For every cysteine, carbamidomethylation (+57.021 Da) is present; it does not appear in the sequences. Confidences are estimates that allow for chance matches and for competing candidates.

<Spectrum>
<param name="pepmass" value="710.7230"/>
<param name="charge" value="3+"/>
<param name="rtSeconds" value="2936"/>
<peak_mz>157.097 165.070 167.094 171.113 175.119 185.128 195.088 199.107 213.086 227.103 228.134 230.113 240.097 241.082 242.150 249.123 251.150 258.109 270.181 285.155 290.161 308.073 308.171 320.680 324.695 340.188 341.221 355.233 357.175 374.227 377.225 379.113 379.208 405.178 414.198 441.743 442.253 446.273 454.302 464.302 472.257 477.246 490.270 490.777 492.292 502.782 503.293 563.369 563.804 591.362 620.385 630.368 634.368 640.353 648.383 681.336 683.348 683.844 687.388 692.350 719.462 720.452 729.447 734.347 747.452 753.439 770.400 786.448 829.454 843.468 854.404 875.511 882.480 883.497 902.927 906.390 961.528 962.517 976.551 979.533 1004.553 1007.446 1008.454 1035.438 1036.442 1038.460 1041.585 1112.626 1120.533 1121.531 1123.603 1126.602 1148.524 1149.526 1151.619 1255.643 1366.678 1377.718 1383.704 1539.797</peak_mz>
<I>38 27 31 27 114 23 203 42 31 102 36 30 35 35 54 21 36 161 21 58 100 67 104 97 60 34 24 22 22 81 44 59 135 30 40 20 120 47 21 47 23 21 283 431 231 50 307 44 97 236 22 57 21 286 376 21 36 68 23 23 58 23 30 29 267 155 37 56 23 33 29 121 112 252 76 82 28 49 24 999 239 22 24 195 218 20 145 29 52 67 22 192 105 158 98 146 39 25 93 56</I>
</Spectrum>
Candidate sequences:
1. HGLALVGVQEFPELHGGTLR (confidence 99%)
Elemental formula: C96H152N28O27; Calculated monoisotopic mass: 2129.1382 Da; Explained intensity: 72%; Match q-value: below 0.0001; Protein: NDP-hexose 3-C-methyltransferase protein (FRAAL6253, Q0RCE9); Protein's organism: Frankia alni; Measured neutral mass: 2129.147 Da; Residues whose order the peaks leave open: H1-G2, G17-L19
Annotated peaks:
internal-VG: 157.097
a2: 167.094
internal-GL: 171.113
y1: 175.119
internal-LA: 185.128
b2: 195.088
internal-PE-CO: 199.107
internal-PE: 227.103
internal-VQ: 228.134
internal-QE-CO: 230.113
internal-QE-H2O: 240.097
internal-GLA: 242.150
internal-LH: 251.150
internal-QE: 258.109
internal-LVG: 270.181
internal-GVQ: 285.155
b3-H2O: 290.161
b3: 308.171
y6 2+: 320.680
b7 2+: 324.695
internal-PEL: 340.188
internal-ALVG: 341.221
internal-GLAL: 355.233
internal-VQE: 357.175
b8 2+: 374.227
y7 2+: 377.225
b4: 379.208
internal-QEF: 405.178
internal-GVQE: 414.198
y8 2+: 441.743
y4: 446.273
a5: 464.302
internal-PELH: 477.246
y9 2+: 490.270
b5: 492.292
b10 2+: 502.782
y5: 503.293
a6: 563.369
y10 2+: 563.804
b6: 591.362
a7: 620.385
b7-H2O: 630.368
y6: 640.353
b7: 648.383
y12-H2O 2+: 683.348
y12-NH3 2+: 683.844
y12 2+: 692.350
a8: 719.462
b8-H2O: 729.447
b8: 747.452
y7: 753.439
y14 2+: 770.400
b9: 875.511
y8: 882.480
y9-H2O: 961.528
y9: 979.533
b10: 1004.553
y10: 1126.602
b11: 1151.619
y11: 1255.643
y12-NH3: 1366.678
b13: 1377.718
y12: 1383.704
y14: 1539.797
Probable co-eluting peptide: VFSREDGDELPPGVNELVR/3 at m/z 710.03, with b6 734.347, y7 786.448, y8 883.497, b8 906.390, b9 1035.438, b10 1148.524

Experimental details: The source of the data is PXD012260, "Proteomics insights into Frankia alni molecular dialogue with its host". The origin of the sample is Frankia alni ACN14a. Proteins were proteolysed with trypsin. The instrument was Q Exactive.